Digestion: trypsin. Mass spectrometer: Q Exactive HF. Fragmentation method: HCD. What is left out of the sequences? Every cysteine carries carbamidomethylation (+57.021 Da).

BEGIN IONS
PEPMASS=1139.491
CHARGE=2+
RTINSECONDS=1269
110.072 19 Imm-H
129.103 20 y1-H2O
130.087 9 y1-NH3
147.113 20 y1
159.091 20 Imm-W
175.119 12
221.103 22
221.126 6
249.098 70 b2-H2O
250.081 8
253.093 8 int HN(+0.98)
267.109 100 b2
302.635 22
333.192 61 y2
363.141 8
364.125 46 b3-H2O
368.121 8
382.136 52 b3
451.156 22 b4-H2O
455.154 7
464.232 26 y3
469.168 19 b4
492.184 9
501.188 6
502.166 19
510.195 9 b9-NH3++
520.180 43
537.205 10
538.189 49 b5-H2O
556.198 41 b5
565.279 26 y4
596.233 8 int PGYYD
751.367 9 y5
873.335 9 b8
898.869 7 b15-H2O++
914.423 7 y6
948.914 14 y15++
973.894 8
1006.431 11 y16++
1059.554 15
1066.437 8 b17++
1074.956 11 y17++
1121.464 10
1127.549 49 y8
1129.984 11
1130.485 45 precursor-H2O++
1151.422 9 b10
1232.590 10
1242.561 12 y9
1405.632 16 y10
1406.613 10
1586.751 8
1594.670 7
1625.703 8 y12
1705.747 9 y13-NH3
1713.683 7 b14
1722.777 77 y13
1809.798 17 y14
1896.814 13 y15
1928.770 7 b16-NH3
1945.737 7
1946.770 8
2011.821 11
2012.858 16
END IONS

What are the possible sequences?
EHN(+0.98)SSPGYYDGRYWTMWK (0.99)

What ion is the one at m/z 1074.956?
The signal at m/z 1074.956 is annotated y17++: the last 17 residues (HNSSPGYYDGRYWTMWK), charge 2+.

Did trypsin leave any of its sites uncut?
1, namely after R12.

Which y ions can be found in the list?
y1, y2, y3, y4, y5, y6, y8, y9, y10, y12, y13, y14, y15, y16 and y17.

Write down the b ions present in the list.
b2, b3, b4, b5, b8, b10, b14 and b17.